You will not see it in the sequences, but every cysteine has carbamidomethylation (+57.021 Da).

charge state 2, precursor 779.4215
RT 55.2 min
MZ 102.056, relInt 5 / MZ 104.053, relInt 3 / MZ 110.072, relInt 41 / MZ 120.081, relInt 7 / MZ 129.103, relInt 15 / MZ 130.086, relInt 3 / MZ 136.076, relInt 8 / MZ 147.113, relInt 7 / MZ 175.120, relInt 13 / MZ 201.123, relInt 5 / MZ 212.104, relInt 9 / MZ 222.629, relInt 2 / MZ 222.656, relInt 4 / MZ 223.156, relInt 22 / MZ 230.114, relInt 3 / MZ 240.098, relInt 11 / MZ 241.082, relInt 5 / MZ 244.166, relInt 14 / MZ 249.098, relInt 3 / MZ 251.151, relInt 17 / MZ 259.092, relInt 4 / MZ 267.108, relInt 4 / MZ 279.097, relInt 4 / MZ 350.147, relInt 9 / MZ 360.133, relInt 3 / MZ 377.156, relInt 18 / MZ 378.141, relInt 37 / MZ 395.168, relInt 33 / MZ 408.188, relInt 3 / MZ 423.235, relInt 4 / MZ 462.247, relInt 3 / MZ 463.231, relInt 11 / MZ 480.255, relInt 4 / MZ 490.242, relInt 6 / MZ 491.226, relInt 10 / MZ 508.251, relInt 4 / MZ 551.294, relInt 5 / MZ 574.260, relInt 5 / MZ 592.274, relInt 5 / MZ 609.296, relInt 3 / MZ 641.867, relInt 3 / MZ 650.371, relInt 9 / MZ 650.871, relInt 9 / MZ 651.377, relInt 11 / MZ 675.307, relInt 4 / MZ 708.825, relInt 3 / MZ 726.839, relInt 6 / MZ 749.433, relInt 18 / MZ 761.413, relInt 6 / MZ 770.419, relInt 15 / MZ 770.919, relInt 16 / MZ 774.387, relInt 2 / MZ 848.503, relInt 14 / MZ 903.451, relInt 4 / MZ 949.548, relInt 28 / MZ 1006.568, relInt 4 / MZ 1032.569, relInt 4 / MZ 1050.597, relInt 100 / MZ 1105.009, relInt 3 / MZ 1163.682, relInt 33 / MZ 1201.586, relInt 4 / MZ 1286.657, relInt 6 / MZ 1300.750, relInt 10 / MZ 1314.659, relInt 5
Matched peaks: 175.120: y1 | 423.235: y3 | 551.294: y4 | 650.371: y5 | 749.433: y6 | 848.503: y7 | 949.548: y8 | 1050.597: y9 | 1163.682: y10 | 1300.750: y11 | 650.871: y11^2 | 395.168: b3 | 508.251: b4 | 609.296: b5 | 641.867: y11-18^2 | 240.098: b2-18 | 241.082: b2-17 | 377.156: b3-18 | 378.141: b3-17 | 490.242: b4-18 | 491.226: b4-17 | 592.274: b5-17 | 230.114: a2 | 480.255: a4 | 770.419: p-18^2 | 770.919: p-17^2 | 201.123: internal TV | 223.156: internal HI-28 | 249.098: internal EH-18 | 251.151: internal HI | 267.108: internal EH | 102.056: immonium E | 110.072: immonium H | 120.081: immonium F | 651.377: y11^2 13C
Putative IDs:
  QEHITTVVVQTFR - 0.99
Chemical formula: C69H112N20O21 | Theoretical neutral mass: 1556.8311 Da | Share of listed intensity explained: 77% | Observed mass: 1556.828 Da

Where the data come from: Material from Homo sapiens was analysed. Conditions of this sample: material: kidney tissue; method: LC-MS/MS, Q Exactive HF. Digestion: trypsin. Fragmentation used: HCD.